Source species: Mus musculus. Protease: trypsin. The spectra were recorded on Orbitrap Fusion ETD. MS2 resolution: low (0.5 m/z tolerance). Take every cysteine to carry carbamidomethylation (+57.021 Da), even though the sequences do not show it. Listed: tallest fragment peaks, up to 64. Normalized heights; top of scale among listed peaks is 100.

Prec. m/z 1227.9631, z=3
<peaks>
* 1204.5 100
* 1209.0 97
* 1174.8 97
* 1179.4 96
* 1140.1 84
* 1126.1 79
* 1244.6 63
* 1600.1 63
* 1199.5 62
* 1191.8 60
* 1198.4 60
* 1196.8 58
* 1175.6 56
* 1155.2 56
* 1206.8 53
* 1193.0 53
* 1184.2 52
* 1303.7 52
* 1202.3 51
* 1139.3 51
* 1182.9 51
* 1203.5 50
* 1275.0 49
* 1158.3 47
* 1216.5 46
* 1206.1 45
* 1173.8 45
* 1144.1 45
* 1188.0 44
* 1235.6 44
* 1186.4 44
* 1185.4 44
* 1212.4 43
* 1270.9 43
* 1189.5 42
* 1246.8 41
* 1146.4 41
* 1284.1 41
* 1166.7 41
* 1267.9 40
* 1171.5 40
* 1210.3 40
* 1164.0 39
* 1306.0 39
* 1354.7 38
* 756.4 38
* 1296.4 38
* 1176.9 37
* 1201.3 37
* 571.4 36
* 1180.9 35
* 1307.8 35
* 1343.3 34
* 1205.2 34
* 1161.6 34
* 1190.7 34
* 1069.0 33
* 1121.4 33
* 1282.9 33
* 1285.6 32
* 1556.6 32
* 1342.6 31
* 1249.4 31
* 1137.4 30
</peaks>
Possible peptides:
1. AQAALQAVN[+0.9840]SVQSGNLALAASAAAVDAGMAMAGQSPVLR [10%]
2. AQAALQ[+0.9840]AVNSVQSGNLALAASAAAVDAGMAMAGQSPVLR [5%]
3. AQAALQAVNSVQ[+0.9840]SGNLALAASAAAVDAGMAMAGQSPVLR [5%]
4. AQ[+0.9840]AALQAVNSVQSGNLALAASAAAVDAGMAMAGQSPVLR [5%]
Same sequence; the site is what is uncertain.
Labelled peaks under the best match:
ion	m/z
y5	571.4
y7	756.4
b25^2	1140.1
b35^2	1600.1